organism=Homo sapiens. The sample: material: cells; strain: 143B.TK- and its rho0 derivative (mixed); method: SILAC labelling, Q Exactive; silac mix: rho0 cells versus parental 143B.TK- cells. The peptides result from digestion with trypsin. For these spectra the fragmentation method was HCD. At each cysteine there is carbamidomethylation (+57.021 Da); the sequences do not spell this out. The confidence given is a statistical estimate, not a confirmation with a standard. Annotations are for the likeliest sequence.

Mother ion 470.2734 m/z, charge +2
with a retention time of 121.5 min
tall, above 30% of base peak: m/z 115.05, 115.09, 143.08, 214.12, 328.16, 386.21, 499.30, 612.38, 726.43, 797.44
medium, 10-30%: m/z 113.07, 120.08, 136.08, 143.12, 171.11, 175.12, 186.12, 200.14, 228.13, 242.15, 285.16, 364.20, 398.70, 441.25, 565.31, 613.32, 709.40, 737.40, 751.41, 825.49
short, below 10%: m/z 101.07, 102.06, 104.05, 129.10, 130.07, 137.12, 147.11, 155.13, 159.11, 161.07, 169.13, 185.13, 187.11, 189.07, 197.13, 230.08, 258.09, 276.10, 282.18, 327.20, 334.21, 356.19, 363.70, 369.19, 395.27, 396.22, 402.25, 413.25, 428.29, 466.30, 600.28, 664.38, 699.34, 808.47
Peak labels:
175.12,y1 +R
386.21,y3 +PN
499.30,y4 +L
612.38,y5 +I
726.43,y6 +N
825.49,y7 +V
413.25,y7 2+
115.05,b1 +[+43.0058]-A
214.12,b2 +V
328.16,b3 +N
441.25,b4 +I
369.19,y3-NH3
709.40,y6-NH3
808.47,y7-NH3
186.12,a2
200.14,internal NI-CO
228.13,internal NI
327.20,internal VNI
Candidates, best first:
#1 [+43.0058]-AVNILPNR	99%
Modifications: carbamylation on the N-terminus
Elemental formula: C40H70N14O12
Calculated monoisotopic mass: 938.5298 Da
Organism: Homo sapiens
Measured neutral mass: 938.532 Da